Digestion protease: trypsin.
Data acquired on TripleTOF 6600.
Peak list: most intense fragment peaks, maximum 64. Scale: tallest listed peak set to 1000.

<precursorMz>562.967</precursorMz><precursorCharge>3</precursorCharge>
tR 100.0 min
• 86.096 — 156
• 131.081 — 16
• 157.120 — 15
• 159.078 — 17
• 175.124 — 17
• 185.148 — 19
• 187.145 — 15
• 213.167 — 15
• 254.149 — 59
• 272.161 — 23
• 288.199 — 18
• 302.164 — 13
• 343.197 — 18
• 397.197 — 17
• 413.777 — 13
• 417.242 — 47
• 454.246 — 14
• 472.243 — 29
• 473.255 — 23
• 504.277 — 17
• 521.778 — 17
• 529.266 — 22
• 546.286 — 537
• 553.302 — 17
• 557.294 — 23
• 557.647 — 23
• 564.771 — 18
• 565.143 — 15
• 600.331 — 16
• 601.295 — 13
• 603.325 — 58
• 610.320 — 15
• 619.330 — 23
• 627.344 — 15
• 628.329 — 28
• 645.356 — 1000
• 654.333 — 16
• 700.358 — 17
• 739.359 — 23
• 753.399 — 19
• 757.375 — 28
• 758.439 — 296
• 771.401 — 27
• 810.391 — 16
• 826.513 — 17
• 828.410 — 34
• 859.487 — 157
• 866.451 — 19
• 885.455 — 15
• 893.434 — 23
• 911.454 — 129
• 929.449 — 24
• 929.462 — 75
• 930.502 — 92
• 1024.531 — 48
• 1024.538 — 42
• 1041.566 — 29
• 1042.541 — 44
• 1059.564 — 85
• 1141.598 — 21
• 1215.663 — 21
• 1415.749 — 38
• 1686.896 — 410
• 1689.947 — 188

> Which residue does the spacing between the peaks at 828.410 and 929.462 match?
Difference 101.052, in line with threonine (T) (residue mass 101.048).

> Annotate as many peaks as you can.
288.199 y2
417.242 y3
546.286 y4
645.356 y5
758.439 y6
859.487 y7
1059.564 y9
1215.663 y11
1415.749 y13
159.078 b2
272.161 b3
343.197 b4
472.243 b5
529.266 b6
628.329 b7
757.375 b8
828.410 b9
929.462 b10
1042.541 b11
1141.598 b12
627.344 y5-H2O
1041.566 y9-H2O
521.778 y9-NH3++
254.149 b3-H2O
610.320 b7-H2O
739.359 b8-H2O
810.391 b9-H2O
911.454 b10-H2O
1024.531 b11-H2O
131.081 a2
600.331 a7
557.294 prec-NH3+++
1686.896 prec
86.096 Imm-L/I

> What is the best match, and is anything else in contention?
GTLAEGVEATLVEELR
How sure: 0.99

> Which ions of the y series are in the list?
y2, y3, y4, y5, y6, y7, y9, y11 and y13.

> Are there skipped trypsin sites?
No site was missed.

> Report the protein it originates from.
Glutamine--fructose-6-phosphate aminotransferase [isomerizing] (glmS, C3K1E2), residues 425 to 440.

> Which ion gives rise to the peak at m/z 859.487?
m/z 859.487 is identified as y7, representing the last 7 residues (TLVEELR), charge 1+.